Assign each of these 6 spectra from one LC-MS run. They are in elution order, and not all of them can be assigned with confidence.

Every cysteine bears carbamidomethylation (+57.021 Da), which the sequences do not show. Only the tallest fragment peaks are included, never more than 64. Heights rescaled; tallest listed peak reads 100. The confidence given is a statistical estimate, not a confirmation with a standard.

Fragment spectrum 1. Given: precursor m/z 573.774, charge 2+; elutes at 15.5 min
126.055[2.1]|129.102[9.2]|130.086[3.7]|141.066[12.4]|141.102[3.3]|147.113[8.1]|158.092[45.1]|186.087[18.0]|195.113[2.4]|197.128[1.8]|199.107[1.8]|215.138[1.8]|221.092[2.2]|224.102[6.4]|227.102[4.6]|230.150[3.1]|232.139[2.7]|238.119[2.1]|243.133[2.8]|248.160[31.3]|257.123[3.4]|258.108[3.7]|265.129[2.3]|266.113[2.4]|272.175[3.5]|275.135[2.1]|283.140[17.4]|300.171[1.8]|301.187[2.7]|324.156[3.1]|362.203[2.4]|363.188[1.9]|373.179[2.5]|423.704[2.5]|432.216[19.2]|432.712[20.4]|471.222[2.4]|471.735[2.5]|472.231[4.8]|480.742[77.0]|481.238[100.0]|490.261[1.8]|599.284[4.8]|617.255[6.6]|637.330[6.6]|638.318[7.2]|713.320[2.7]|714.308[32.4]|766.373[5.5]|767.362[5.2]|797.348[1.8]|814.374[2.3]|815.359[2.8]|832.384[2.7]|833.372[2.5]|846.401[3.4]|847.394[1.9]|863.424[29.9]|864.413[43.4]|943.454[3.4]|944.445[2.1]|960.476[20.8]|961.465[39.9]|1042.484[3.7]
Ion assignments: 147.113 (y1 +K), 248.160 (y2 +T), 363.188 (y3 +N[Deamidated]), 638.318 (y5 +FQ), 767.362 (y6 +E), 864.413 (y7 +P), 432.712 (y7^2+), 961.465 (y8 +P), 481.238 (y8^2+), 186.087 (b2 +NA), 283.140 (b3 +P), 129.102 (y1-H2O), 130.086 (y1-NH3), 230.150 (y2-H2O), 846.401 (y7-H2O), 847.394 (y7-NH3), 423.704 (y7-H2O^2+), 943.454 (y8-H2O), 944.445 (y8-NH3), 472.231 (y8-H2O^2+), 265.129 (b3-H2O), 266.113 (b3-NH3), 158.092 (a2), 195.113 (internal PP), 199.107 (internal PE-CO), 227.102 (internal PE), 324.156 (internal PPE), 471.222 (internal PPEF), 599.284 (internal PPEFQ), 617.255 (internal PEFQN[Deamidated]), 714.308 (internal PPEFQN[Deamidated])
Proposed sequence: NAPPEFQN[Deamidated]TK (confidence 0.95)
PTMs: deamidation on N8; Share of listed intensity explained: 64%; Species: Arabidopsis thaliana

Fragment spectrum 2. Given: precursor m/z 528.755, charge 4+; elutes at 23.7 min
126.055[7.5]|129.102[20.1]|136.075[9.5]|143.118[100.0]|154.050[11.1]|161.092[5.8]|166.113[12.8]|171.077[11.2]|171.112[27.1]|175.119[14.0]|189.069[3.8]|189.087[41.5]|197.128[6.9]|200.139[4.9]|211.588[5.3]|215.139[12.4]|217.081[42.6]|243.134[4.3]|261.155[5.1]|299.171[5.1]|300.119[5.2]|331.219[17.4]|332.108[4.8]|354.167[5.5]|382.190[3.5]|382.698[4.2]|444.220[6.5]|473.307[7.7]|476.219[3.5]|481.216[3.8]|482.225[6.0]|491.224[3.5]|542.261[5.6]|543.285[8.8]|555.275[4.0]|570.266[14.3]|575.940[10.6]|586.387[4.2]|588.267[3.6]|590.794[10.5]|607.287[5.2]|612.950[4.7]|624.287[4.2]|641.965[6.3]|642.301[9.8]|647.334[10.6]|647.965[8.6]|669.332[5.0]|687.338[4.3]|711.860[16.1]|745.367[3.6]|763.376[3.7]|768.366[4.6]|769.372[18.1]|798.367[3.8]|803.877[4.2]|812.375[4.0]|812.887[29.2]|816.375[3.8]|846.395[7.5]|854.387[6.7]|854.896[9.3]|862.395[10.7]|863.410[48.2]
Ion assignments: 175.119 (y1 +R), 331.219 (y2 +R), 166.113 (y2^2+), 763.376 (y6), 382.190 (y6^2+), 491.224 (y7^2+ +W[Dioxidation]), 555.275 (y8^2+ +K), 590.794 (y9^2+ +A), 647.334 (y10^2+ +L), 711.860 (y11^2+ +E), 769.372 (y12^2+ +D), 812.887 (y13^2+ +S), 542.261 (y13^3+), 863.410 (y14^2+ +T), 575.940 (y14^3+), 647.965 (y16^3+ +SE), 171.112 (b2 +AV), 745.367 (y6-H2O), 482.225 (y7-H2O^2+), 803.877 (y13-H2O^2+), 854.896 (y14-NH3^2+), 143.118 (a2), 161.092 (internal TS-CO), 171.077 (internal TS-H2O), 189.087 (internal TS), 200.139 (internal AK), 215.139 (internal EL-CO), 217.081 (internal SE), 243.134 (internal EL), 332.108 (internal SDE), 136.075 (Imm-Y)
Proposed sequence: AVSETSDELAKW[Dioxidation]YGPDRR (confidence 0.90)
PTMs: dioxidation on W12; Share of listed intensity explained: 70%; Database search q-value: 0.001

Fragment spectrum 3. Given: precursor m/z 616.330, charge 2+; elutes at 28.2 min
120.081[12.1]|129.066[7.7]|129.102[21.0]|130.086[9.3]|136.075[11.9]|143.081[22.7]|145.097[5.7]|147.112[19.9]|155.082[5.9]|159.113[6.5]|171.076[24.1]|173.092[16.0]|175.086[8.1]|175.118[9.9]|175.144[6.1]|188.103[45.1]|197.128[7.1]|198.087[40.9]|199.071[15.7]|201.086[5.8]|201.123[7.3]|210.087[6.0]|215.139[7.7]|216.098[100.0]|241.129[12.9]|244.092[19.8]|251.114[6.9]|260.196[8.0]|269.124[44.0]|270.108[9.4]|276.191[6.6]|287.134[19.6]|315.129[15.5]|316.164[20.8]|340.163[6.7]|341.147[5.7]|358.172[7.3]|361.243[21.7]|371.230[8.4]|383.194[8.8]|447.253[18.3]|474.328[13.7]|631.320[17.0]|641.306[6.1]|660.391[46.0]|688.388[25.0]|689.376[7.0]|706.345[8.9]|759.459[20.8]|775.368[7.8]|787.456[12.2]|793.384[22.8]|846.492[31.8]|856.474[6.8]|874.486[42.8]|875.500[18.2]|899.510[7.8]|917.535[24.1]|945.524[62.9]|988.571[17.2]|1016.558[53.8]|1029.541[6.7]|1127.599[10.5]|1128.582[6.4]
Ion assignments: 147.112 (y1 +K), 260.196 (y2 +L), 361.243 (y3 +T), 474.328 (y4 +I), 660.391 (y6 +GE), 759.459 (y7 +V), 874.486 (y8 +S[Formyl]), 945.524 (y9 +A), 1016.558 (y10 +A), 216.098 (b2 +NT), 287.134 (b3 +A), 358.172 (b4 +A), 129.102 (y1-H2O), 130.086 (y1-NH3), 371.230 (y7-H2O^2+), 856.474 (y8-H2O), 198.087 (b2-H2O), 199.071 (b2-NH3), 269.124 (b3-H2O), 270.108 (b3-NH3), 340.163 (b4-H2O), 341.147 (b4-NH3), 188.103 (a2), 143.081 (internal AA), 145.097 (internal TA-CO), 155.082 (internal TA-H2O), 173.092 (internal TA), 197.128 (internal IT-H2O), 215.139 (internal IT)
Proposed sequence: NTAAS[Formyl]VGEITLK (confidence 0.90)
PTMs: formylation on S5; Share of listed intensity explained: 61%; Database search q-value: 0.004

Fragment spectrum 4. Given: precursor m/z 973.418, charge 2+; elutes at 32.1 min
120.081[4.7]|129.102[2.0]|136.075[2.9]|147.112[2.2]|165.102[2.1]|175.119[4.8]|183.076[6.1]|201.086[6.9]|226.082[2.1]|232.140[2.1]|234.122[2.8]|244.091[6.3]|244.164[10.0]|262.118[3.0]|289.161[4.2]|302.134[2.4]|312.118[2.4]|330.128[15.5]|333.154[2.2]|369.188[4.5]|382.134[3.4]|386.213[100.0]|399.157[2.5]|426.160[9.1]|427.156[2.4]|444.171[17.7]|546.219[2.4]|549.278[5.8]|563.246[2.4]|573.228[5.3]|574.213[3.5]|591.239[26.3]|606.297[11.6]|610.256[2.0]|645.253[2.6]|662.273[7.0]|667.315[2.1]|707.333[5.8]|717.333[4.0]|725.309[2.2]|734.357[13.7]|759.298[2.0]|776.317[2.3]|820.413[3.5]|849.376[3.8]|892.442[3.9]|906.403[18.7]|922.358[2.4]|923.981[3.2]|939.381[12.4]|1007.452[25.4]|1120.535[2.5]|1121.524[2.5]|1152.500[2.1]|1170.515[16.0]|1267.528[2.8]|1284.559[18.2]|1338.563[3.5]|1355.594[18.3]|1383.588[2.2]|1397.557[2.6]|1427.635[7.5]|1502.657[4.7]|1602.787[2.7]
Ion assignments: 175.119 (y1 +R), 232.140 (y2 +G), 289.161 (y3 +G), 386.213 (y4 +P), 549.278 (y5 +Y), 606.297 (y6 +G), 734.357 (y7 +Q), 849.376 (y8 +D), 906.403 (y9 +G), 1007.452 (y10 +T), 1170.515 (y11 +Y), 1284.559 (y12 +N), 1355.594 (y13 +A), 1502.657 (y14 +F), 201.086 (b2 +T[Formyl]A), 330.128 (b3 +E), 444.171 (b4 +N), 591.239 (b5 +F), 662.273 (b6 +A), 776.317 (b7 +N), 939.381 (b8 +Y), 1397.557 (b13), 369.188 (y4-NH3), 717.333 (y7-NH3), 1152.500 (y11-H2O), 1267.528 (y12-NH3), 1338.563 (y13-NH3), 183.076 (b2-H2O), 312.118 (b3-H2O), 426.160 (b4-H2O), 573.228 (b5-H2O), 574.213 (b5-NH3), 645.253 (b6-NH3), 759.298 (b7-NH3), 922.358 (b8-NH3), 302.134 (a3), 563.246 (a5), 226.082 (internal EN-H2O), 234.122 (internal NF-CO), 244.091 (internal EN), 262.118 (internal NF), 333.154 (internal NFA), 120.081 (Imm-F), 136.075 (Imm-Y)
Proposed sequence: T[Formyl]AENFANYTGDQGYPGGR (confidence 0.60); else [Formyl]-TAENFANYTGDQGYPGGR (confidence 0.25); else other (confidence 0.15)
These differ only in where the modification sits.

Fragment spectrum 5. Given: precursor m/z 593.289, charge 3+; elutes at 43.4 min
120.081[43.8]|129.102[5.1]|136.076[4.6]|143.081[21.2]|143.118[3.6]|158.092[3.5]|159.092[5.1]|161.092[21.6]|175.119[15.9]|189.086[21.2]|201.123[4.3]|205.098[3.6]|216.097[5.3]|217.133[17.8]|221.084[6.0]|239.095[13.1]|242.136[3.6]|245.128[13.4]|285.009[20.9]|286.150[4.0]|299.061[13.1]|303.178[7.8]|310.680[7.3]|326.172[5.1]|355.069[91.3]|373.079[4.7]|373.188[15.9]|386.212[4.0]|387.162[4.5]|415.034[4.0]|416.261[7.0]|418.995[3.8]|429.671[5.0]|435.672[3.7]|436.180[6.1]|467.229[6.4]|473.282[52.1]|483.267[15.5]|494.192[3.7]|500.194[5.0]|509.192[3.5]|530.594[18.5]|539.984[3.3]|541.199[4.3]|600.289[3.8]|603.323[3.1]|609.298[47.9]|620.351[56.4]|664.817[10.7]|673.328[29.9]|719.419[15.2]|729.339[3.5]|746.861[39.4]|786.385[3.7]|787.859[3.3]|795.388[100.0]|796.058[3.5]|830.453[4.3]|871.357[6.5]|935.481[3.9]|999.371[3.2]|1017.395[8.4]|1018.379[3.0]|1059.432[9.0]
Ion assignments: 175.119 (y1 +R), 303.178 (y2 +Q), 416.261 (y3 +I), 473.282 (y4 +G), 620.351 (y5 +F), 310.680 (y5^2+), 719.419 (y6 +V), 609.298 (y10^2+), 673.328 (y11^2+ +Q), 746.861 (y12^2+ +F), 795.388 (y13^2+ +P), 530.594 (y13^3+), 189.086 (b2 +ST), 1059.432 (b9), 158.092 (y1-NH3), 286.150 (y2-NH3), 603.323 (y5-NH3), 600.289 (y10-H2O^2+), 664.817 (y11-NH3^2+), 786.385 (y13-H2O^2+), 161.092 (a2), 205.098 (internal FG), 217.133 (internal PF-CO), 245.128 (internal PF), 373.188 (internal PFQ), 120.081 (Imm-F), 136.076 (Imm-Y)
Proposed sequence: STPFQPYSEVFGIQR, carrying a sodium ion in place of a proton (+21.982 Da) at an undetermined site (confidence 0.45); else STPFQPYSEVFGLQR with a sodium ion in place of a proton (+21.982 Da) (unlocalised) (confidence 0.45)
The I/L forms fit the peaks equally well.

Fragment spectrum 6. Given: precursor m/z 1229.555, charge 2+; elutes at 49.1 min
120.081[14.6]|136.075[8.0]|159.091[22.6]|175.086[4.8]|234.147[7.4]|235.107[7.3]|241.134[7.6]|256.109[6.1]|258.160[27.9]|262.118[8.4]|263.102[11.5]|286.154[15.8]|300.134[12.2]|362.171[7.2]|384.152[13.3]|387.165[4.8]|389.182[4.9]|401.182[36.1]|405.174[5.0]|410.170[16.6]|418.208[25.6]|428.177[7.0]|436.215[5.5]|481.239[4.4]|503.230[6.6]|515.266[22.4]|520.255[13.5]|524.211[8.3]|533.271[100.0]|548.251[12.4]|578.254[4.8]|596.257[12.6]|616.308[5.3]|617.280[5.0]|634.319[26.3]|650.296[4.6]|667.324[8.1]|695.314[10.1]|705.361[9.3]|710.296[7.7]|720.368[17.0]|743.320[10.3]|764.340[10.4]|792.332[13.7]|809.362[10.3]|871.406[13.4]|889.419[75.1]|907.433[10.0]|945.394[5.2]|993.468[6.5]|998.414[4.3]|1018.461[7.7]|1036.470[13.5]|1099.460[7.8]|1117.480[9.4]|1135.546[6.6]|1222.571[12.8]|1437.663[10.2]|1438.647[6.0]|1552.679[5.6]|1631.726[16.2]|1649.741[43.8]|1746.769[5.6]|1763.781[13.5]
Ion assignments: 234.147 (y2 +SK), 907.433 (y7), 1036.470 (y8 +E), 1135.546 (y9 +V), 1222.571 (y10 +S), 1437.663 (y12 +SQ), 1552.679 (y13 +D), 1649.741 (y14 +P), 1763.781 (y15 +N), 286.154 (b2 +WV), 401.182 (b3 +D), 548.251 (b4 +F), 695.314 (b5 +F), 809.362 (b6 +N), 889.419 (y7-H2O), 1018.461 (y8-H2O), 1631.726 (y14-H2O), 1746.769 (y15-NH3), 792.332 (b6-NH3), 258.160 (a2), 520.255 (a4), 667.324 (a5), 235.107 (internal DF-CO), 262.118 (internal FN), 263.102 (internal DF), 362.171 (internal VDF), 387.165 (internal EWA), 410.170 (internal DFF), 428.177 (internal PDSQ), 524.211 (internal DFFN), 120.081 (Imm-F), 159.091 (Imm-W)
Proposed sequence: WVDFFNPDSQSVEWATPW[Dioxidation]SK (confidence 0.45); else WVDFFNPDSQSVEW[Dioxidation]ATPWSK (confidence 0.40); else other (confidence 0.15)
These differ only in where the modification sits.

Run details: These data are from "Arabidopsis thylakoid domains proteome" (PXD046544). Sample from Arabidopsis thaliana. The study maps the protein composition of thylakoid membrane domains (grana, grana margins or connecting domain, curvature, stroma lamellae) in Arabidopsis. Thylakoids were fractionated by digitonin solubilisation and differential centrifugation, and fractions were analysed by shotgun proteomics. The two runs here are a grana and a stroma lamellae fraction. Thylakoids from rosettes solubilised with digitonin, fractions pelleted by differential centrifugation; short SDS-PAGE, in-gel trypsin digestion; C18 nanoLC 60 min gradient, Q Exactive HF data-dependent MS/MS, iRT peptides spiked. Proteolysis was carried out with trypsin. MS2 fragmentation method: HCD.